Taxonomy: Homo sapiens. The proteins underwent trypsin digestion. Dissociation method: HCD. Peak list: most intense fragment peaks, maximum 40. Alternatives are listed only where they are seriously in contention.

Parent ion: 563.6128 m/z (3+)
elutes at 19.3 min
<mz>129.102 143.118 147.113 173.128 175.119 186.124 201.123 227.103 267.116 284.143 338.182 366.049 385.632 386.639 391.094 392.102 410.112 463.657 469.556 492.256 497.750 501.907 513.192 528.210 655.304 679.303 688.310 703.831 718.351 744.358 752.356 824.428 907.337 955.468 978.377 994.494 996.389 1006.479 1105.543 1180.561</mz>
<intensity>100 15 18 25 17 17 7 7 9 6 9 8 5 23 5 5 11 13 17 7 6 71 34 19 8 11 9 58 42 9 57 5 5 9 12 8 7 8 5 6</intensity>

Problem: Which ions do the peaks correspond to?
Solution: y1 +K 147.113 | y5^2+ 284.143 | y9 994.494 | y9^2+ 497.750 | y11 +AD 1180.561 | y12^2+ +E 655.304 | y13^2+ +P 703.831 | y13^3+ 469.556 | y14^3+ +P 501.907 | b2 +GK 186.124 | b8 752.356 | y1-H2O 129.102

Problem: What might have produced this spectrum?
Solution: GKPPEADGVDRSFGEK
Match confidence: confident
Runners-up: n/a